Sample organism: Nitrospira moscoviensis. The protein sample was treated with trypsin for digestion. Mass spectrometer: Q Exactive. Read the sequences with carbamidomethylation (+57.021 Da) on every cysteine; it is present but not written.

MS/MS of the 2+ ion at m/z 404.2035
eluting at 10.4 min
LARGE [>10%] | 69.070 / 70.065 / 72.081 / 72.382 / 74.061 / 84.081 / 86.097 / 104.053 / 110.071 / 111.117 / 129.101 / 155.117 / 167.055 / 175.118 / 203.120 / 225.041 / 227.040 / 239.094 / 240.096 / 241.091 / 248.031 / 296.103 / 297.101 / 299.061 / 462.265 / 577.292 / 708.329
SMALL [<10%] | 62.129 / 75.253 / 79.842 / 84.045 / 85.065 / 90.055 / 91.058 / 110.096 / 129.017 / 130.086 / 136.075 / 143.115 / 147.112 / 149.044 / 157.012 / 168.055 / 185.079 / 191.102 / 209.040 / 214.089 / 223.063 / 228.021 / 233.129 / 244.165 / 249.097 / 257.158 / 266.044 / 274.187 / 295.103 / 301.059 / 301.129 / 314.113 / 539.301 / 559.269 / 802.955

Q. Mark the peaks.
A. [(175.118, "y1"), (274.187, "y2"), (462.265, "y4"), (577.292, "y5"), (708.329, "y6"), (257.158, "y2-NH3"), (203.120, "a2"), (72.081, "V immonium"), (74.061, "T immonium"), (104.053, "M immonium")]

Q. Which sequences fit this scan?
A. VMDSTVR 99%

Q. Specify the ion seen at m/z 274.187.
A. The signal at m/z 274.187 is annotated y2: the last 2 residues (VR), charge 1+.

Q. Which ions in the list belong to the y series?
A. y1, y2, y4, y5 and y6.

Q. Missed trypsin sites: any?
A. No, none.